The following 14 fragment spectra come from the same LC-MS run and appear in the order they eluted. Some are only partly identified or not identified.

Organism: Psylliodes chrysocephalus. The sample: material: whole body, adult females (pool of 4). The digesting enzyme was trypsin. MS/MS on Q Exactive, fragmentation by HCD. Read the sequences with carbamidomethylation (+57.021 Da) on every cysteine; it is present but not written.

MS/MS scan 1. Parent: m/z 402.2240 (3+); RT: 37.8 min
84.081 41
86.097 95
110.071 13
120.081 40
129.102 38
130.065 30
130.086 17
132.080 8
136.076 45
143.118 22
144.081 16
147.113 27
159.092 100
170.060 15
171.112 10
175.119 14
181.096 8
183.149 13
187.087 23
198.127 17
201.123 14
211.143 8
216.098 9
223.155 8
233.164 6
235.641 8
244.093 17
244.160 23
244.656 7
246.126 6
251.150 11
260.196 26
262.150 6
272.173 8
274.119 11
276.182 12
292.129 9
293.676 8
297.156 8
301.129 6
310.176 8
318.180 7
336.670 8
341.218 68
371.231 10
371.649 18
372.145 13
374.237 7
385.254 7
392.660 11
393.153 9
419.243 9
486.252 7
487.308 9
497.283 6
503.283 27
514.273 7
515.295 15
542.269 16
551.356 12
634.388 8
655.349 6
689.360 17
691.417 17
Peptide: KSWIWNELK at M+1 98%
Formula: C58H86N14O14; Monoisotopic mass: 1202.6448 Da; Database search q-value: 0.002; Stretches of unproven order: K1-I4, N6-E7
Assignments:
84.08 → Imm-K-NH3
86.10 → Imm-L/I
129.10 → y1-H2O
130.09 → y1-NH3
147.11 → y1
159.09 → Imm-W
260.20 → y2
336.67 → y5-NH3++
371.23 → y3-H2O
486.25 → y4-NH3
497.28 → b4-H2O
503.28 → y4
515.30 → b4
689.36 → y5

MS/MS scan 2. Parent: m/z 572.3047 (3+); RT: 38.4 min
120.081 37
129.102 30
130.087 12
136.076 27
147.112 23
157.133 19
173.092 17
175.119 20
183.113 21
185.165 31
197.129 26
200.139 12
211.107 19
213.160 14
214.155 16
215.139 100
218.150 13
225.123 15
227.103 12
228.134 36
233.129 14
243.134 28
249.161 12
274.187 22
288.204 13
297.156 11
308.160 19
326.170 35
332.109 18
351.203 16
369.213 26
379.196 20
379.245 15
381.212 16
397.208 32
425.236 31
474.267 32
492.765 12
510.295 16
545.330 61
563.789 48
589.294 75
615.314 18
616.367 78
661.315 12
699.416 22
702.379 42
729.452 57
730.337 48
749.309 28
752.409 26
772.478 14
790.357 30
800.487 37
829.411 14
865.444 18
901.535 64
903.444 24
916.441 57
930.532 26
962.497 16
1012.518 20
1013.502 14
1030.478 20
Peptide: KLHPEFPYIDAEVR at M+1 99%
Formula: C80H120N20O22; Monoisotopic mass: 1712.8886 Da; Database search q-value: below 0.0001; Stretches of unproven order: K1-H3, P4-F6, A11-E12
Assignments:
120.08 → Imm-F
136.08 → Imm-Y
175.12 → y1
274.19 → y2
379.25 → b3
425.24 → b7++
474.27 → y4
589.29 → y5
702.38 → y6
752.41 → b6
865.44 → y7
962.50 → y8
1012.52 → b8

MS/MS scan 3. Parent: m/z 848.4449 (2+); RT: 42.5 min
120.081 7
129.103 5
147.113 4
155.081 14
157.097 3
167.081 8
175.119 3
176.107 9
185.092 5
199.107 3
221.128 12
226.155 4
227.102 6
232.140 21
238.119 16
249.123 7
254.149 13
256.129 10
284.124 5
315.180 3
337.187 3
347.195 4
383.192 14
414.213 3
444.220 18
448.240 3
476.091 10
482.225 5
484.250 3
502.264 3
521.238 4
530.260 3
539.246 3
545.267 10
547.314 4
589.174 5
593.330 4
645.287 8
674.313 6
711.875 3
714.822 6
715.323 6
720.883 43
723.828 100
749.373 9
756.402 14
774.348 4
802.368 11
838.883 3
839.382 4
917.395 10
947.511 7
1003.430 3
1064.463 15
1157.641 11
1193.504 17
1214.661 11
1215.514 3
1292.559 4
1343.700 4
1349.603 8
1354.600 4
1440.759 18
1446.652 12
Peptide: PSAPEGPLVVSDVTAEK 99%
Formula: C74H122N18O27; Monoisotopic mass: 1694.8727 Da; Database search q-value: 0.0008; Stretches of unproven order: P1-S2, P7-V10, S11-D12, A15-E16
Assignments:
129.10 → y1-H2O
147.11 → y1
157.10 → a2
167.08 → b2-H2O
185.09 → b2
238.12 → b3-H2O
256.13 → b3
284.12 → PEG internal
347.20 → y3
448.24 → y4
482.23 → b5
521.24 → b6-H2O
539.25 → b6
547.31 → y5
593.33 → PEGPLV internal
711.88 → y14-H2O++
720.88 → y14++
756.40 → y15++
947.51 → b10
1157.64 → y11
1214.66 → y12
1343.70 → y13
1440.76 → y14

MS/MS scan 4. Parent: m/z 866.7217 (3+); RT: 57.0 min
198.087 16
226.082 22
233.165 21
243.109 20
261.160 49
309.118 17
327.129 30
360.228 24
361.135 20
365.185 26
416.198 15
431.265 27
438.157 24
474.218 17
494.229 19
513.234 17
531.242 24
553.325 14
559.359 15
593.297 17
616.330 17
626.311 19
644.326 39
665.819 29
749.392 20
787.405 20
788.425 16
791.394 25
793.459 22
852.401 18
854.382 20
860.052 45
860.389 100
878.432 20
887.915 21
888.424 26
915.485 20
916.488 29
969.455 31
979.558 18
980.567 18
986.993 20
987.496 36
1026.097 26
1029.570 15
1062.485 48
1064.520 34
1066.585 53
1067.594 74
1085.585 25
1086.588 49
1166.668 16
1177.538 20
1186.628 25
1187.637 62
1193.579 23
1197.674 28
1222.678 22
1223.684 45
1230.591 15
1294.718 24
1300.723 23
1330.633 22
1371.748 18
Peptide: QNTEGEYAMLEHESVEGVVESMK at M+2 85% / Q(deam)NTEGEYAMLEHESVEGVVESMK at M+1 5% / QN(deam)TEGEYAMLEHESVEGVVESMK at M+1 5%
Formula: C108H170N28O42S2; Monoisotopic mass: 2595.1469 Da; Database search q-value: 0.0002; Stretches of unproven order: Q1-N2, T3-E4, G5-E6, M9-E11, S14-V15, G17-V18, S21-K23
Assignments (top candidate):
226.08 → b2-NH3
243.11 → b2
327.13 → b3-NH3
365.19 → y3
494.23 → y4
593.30 → y5
665.82 → y12++
749.39 → y7
852.40 → y15++
860.05 → p-H2O+++
860.39 → p-NH3+++
878.43 → y8
887.92 → y16++
888.42 → y16++ isotope
969.46 → y17++
1062.49 → y19++
1064.52 → y10
1177.54 → y21++
1193.58 → y11
1330.63 → y12

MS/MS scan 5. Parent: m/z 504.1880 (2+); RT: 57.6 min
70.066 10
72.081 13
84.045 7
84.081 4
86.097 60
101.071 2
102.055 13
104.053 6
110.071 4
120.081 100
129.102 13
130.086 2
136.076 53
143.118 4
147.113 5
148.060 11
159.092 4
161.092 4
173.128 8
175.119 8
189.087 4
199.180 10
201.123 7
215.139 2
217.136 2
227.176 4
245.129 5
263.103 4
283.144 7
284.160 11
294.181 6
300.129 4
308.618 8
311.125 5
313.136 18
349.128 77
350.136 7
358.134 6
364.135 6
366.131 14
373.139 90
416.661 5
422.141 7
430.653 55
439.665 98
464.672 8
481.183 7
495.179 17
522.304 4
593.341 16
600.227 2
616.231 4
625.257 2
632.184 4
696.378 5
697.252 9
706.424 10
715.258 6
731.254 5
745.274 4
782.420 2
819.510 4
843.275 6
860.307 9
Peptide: no confident match

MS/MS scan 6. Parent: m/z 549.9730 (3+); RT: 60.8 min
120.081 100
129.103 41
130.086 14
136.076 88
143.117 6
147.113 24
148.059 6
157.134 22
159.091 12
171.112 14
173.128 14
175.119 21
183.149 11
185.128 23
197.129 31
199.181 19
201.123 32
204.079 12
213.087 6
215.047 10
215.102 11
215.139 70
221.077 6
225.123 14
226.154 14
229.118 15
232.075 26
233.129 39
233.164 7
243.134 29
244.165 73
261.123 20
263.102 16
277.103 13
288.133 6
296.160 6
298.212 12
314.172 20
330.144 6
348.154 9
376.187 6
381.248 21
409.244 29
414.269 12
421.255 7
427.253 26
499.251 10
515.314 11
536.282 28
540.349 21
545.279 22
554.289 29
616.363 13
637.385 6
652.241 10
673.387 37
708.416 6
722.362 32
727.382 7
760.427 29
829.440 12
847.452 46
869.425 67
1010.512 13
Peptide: ELALLPYSSGTTGLPK at M+1 99%
Formula: C75H123N17O24; Monoisotopic mass: 1645.8927 Da; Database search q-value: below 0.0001; Stretches of unproven order: E1-L2, G13-L14
Assignments:
129.10 → y1-H2O
130.09 → y1-NH3
136.08 → Imm-Y
143.12 → GL-CO internal
147.11 → y1
157.13 → LA-CO internal
171.11 → GL internal
185.13 → LA internal
215.14 → a2
225.12 → b2-H2O
226.15 → y2-H2O
233.13 → PY-CO internal
243.13 → b2
244.17 → y2
261.12 → PY internal
296.16 → b3-H2O
298.21 → LAL internal
314.17 → b3
330.14 → PYS-H2O internal
348.15 → PYS internal
409.24 → b4-H2O
414.27 → y4
427.25 → b4
515.31 → y5
540.35 → b5
545.28 → y11-H2O++
554.29 → y11++
616.36 → y6
637.39 → b6
673.39 → y7
760.43 → y8
829.44 → y9-H2O
847.45 → y9
1010.51 → y10

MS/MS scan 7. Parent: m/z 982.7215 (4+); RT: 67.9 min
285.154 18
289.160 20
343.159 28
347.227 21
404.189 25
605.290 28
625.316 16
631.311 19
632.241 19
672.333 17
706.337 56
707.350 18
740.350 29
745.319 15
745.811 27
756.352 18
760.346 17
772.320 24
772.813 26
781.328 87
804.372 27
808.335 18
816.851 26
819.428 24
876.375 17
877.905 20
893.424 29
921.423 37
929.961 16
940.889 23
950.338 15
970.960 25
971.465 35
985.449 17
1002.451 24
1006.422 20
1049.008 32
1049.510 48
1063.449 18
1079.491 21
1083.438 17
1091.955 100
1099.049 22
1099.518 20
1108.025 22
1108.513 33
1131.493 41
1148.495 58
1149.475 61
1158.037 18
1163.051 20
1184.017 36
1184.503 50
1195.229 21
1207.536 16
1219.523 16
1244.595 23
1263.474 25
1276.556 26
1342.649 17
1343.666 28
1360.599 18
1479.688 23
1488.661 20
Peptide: SSTCQGDSGGPLAVNGIQVGVVSFGAPDCESGKPSVFTR at M+3 50% / SSTCQGDSGGPLAVN(deam)GIQVGVVSFGAPDCESGKPSVFTR at M+2 10% / none of these 40%
Assignments (top candidate):
625.32 → y11-H2O++
740.35 → y13++
804.37 → y15++
877.91 → y16++
921.42 → y17++
970.96 → y18++
971.47 → y18++ isotope
1049.01 → y20++
1049.51 → y20++ isotope
1479.69 → y13
1488.66 → b16

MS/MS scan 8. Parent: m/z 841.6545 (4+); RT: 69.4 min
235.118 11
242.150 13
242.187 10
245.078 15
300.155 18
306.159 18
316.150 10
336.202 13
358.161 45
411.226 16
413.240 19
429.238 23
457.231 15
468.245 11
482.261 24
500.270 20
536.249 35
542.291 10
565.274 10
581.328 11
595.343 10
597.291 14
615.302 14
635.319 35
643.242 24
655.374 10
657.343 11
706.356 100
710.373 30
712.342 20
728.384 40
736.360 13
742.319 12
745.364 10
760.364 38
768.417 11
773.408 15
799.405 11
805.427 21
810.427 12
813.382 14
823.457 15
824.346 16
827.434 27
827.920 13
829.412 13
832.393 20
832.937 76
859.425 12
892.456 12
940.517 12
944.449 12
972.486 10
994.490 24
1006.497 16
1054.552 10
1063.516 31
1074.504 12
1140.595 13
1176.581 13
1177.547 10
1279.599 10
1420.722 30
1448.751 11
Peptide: LDEVQFMLNNHTSEHFPFLGNSVAVTEMR at M+1 90%
Formula: C148H224N40O46S2; Monoisotopic mass: 3361.5860 Da; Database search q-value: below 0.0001; Stretches of unproven order: L1-E3, Q5-F16, P17-L19, T26-E27, M28-R29
Assignments:
306.16 → y2
358.16 → b3
429.24 → a4
457.23 → b4
536.25 → y4
635.32 → y5
706.36 → y6
805.43 → y7
892.46 → y8
1006.50 → y9
1063.52 → y10
1279.60 → b22++
1420.72 → y13

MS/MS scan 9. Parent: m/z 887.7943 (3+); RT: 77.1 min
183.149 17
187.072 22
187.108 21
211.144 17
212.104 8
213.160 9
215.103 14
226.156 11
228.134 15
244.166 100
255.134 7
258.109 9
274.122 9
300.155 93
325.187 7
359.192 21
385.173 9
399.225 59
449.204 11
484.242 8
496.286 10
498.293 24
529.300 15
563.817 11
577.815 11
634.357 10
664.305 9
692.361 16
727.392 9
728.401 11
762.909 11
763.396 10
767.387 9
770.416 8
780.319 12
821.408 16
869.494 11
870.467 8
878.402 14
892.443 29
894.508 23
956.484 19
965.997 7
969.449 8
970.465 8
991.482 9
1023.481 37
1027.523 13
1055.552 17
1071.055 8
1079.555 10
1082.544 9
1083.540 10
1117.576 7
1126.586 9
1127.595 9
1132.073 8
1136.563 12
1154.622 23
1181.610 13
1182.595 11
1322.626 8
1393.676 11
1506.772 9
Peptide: DALVVGKPNPYIADAIMAEYGIDPK at M+1 99%
Formula: C121H190N28O37S; Monoisotopic mass: 2659.3567 Da; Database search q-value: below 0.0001; Stretches of unproven order: D1-A2, G6-N9, G21-I22, P24-K25
Assignments:
187.07 → b2
212.10 → PN internal
213.16 → LV internal
226.16 → y2-H2O
244.17 → y2
258.11 → ADA internal
300.16 → b3
359.19 → y3
399.23 → b4
449.20 → YGID internal
496.29 → b10++
498.29 → b5
529.30 → y5
577.82 → b11++
634.36 → b12++
692.36 → y6
727.39 → b14++
762.91 → b15++
821.41 → y7
892.44 → y8
894.51 → b9
1023.48 → y9
1136.56 → y10
1154.62 → b11
1322.63 → y12
1393.68 → y13
1506.77 → y14

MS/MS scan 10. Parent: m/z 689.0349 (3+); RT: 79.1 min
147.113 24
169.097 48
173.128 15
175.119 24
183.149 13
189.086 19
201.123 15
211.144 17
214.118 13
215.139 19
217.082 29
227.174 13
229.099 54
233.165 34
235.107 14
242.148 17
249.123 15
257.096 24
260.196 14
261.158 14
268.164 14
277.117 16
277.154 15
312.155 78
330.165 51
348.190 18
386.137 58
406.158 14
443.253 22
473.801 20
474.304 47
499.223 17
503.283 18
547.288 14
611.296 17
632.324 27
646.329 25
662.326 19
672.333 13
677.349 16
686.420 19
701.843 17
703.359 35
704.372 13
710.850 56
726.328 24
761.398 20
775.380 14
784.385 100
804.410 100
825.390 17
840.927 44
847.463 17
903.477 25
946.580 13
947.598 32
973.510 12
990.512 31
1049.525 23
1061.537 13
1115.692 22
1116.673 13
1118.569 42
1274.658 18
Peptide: DTILYALGVGASVTAENELK at M+1 99%
Formula: C91H150N22O32; Monoisotopic mass: 2063.0787 Da; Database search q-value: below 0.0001; Stretches of unproven order: D1-T2, Y5-A6, N17-E18
Assignments:
147.11 → y1
189.09 → a2
214.12 → GVG internal
217.08 → b2
242.15 → ALG internal
260.20 → y2
312.16 → b3-H2O
330.17 → b3
348.19 → LYA internal
443.25 → b4
503.28 → y4
632.32 → y5
677.35 → b6
703.36 → y6
804.41 → y7
847.46 → b8
903.48 → y8
990.51 → y9
1061.54 → y10
1118.57 → y11
1274.66 → y13

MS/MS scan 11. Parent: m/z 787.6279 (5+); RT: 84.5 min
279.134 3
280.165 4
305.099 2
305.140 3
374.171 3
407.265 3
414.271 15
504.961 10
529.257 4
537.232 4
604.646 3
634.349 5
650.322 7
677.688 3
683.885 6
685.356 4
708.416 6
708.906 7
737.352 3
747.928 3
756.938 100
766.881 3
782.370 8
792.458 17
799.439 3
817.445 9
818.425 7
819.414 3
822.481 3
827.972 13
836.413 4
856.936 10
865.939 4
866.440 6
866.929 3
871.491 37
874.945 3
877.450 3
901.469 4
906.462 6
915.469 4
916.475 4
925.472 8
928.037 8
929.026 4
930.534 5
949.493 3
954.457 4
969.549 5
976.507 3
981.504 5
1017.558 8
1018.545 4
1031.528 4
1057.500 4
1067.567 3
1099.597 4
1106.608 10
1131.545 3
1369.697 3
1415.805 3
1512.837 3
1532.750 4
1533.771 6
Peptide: FTPEFYLSVLEKYYPTVISAAPPLVHFLSAHPAVK at M+2 90%
Formula: C192H283N41O48; Monoisotopic mass: 3931.0964 Da; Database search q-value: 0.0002; Stretches of unproven order: F1-V17, P23-V25, L28-H31, P32-K35
Assignments:
374.17 → PEF internal
407.27 → PPLV internal
414.27 → y4
504.96 → y14+++
537.23 → PEFY internal
650.32 → PEFYL internal
708.42 → y13++
737.35 → PEFYLS internal
747.93 → y14-H2O++
756.94 → y14++
792.46 → y15++
822.48 → y8
827.97 → y16++
871.49 → y17++
928.04 → y18++
969.55 → y9
1106.61 → y10
1415.81 → y13

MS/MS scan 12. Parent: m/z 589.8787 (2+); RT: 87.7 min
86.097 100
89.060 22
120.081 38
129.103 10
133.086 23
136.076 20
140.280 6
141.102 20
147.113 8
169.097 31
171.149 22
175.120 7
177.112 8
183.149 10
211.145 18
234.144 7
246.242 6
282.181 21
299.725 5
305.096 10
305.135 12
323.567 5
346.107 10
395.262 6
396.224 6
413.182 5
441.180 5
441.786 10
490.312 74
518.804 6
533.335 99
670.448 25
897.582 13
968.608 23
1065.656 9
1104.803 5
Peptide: IPALNPLILSK 99%
Formula: C56H99N13O14; Monoisotopic mass: 1177.7434 Da; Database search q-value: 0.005; Stretches of unproven order: P6-L9
Assignments:
86.10 → Imm-L/I
129.10 → y1-H2O
141.10 → PA-CO internal
147.11 → y1
169.10 → PA internal
183.15 → a2
211.15 → b2
234.14 → y2
282.18 → b3
395.26 → b4
396.22 → PALN internal
533.34 → y10++
670.45 → y6
897.58 → y8
968.61 → y9
1065.66 → y10

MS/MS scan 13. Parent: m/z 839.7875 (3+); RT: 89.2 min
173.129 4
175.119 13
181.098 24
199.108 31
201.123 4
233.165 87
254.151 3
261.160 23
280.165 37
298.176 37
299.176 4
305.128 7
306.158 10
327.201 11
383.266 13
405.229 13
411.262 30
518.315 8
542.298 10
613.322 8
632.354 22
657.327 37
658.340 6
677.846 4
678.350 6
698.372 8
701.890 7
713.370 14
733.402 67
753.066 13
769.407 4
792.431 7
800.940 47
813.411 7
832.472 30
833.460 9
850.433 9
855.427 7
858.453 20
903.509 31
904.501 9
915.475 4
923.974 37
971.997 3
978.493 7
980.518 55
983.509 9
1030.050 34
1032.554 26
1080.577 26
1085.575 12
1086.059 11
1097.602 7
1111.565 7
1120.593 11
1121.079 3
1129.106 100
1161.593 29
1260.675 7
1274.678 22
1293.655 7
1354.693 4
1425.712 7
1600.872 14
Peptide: FIPTVIMDPTKIEEAVTNLVMR 99%
Formula: C113H189N27O33S2; Monoisotopic mass: 2516.3383 Da; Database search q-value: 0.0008; Stretches of unproven order: F1-I2, P9-T10
Assignments:
173.13 → TV-CO internal
175.12 → y1
181.10 → PT-H2O internal
199.11 → PT internal
201.12 → TV internal
233.17 → a2
261.16 → b2
280.17 → PTV-H2O internal
298.18 → PTV internal
306.16 → y2
327.20 → PTK internal
405.23 → y3
411.26 → IPTV internal
518.32 → y4
542.30 → PTVIM internal
632.35 → y5
657.33 → PTVIMD internal
698.37 → PTKIEE internal
701.89 → y12++
733.40 → y6
753.07 → y20+++
792.43 → y14-NH3++
800.94 → y14++
832.47 → y7
858.45 → y15++
903.51 → y8
923.97 → y16++
972.00 → y17-NH3++
980.52 → y17++
1030.05 → y18++
1032.55 → y9
1080.58 → y19++
1097.60 → b20-H2O++
1120.59 → y20-NH3++
1129.11 → y20++
1161.59 → y10
1274.68 → y11
1600.87 → y14

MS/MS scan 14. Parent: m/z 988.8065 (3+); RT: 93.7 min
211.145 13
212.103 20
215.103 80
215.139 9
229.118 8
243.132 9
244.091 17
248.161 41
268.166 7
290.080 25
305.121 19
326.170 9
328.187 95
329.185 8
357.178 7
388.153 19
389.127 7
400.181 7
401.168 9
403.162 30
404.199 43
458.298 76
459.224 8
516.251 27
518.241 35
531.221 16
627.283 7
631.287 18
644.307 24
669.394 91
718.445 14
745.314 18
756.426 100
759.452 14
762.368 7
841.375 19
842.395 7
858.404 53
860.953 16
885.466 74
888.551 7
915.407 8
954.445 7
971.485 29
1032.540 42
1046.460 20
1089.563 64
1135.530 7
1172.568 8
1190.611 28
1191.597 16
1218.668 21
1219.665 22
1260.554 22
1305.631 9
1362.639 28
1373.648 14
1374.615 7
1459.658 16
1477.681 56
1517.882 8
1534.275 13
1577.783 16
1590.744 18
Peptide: DVLMGDNILCELIDGDTGFESPNPITK at M+1 99%
Formula: C127H203N31O46S2; Monoisotopic mass: 2962.3940 Da; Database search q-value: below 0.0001; Stretches of unproven order: D1-V2, C10-E11, P22-N23, P24-I25, T26-K27
Assignments:
211.15 → PI internal
212.10 → PN internal
215.10 → b2
215.14 → IT internal
229.12 → ID internal
243.13 → EL internal
248.16 → y2
290.08 → CE internal
328.19 → b3
400.18 → GDNI internal
401.17 → IDGD internal
403.16 → LCE internal
458.30 → y4
459.22 → b4
516.25 → b5
631.29 → b6
644.31 → y12-H2O++
669.39 → y6
745.31 → b7
756.43 → y7
841.38 → b8-NH3
858.40 → b8
885.47 → y8
971.49 → b9
1032.54 → y9
1089.56 → y10
1190.61 → y11
1260.55 → b11
1305.63 → y12
1362.64 → y13
1373.65 → b12
1459.66 → y14-H2O
1477.68 → y14
1590.74 → y15